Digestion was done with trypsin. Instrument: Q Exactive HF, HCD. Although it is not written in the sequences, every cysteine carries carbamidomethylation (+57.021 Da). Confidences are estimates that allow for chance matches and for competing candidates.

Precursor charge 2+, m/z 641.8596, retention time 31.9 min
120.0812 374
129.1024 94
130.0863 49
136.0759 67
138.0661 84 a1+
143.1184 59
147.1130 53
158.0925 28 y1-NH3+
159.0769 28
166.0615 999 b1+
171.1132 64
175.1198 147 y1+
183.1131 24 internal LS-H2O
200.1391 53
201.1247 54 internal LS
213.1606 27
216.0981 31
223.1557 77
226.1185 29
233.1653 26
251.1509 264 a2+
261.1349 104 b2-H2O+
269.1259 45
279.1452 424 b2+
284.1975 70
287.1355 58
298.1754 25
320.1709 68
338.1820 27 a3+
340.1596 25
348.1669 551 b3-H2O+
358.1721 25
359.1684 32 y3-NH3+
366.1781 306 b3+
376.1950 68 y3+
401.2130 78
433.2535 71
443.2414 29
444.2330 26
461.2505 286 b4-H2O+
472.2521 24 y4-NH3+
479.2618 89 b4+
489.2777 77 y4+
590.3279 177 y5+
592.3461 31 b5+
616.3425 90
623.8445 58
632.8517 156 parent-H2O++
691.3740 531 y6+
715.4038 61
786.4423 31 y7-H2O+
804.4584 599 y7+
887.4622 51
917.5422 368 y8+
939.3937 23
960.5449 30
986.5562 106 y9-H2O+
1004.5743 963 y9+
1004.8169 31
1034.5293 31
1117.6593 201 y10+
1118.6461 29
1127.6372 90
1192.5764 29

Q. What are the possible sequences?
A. [Formyl]-HLSLLTTLSNR
Est. probability: 90%
Close rivals: -

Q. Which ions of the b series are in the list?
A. b1, b2, b3, b4 and b5.

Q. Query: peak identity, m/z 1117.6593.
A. What appears at m/z 1117.6593 is y10+, namely the last 10 residues (LSLLTTLSNR), charge 1+.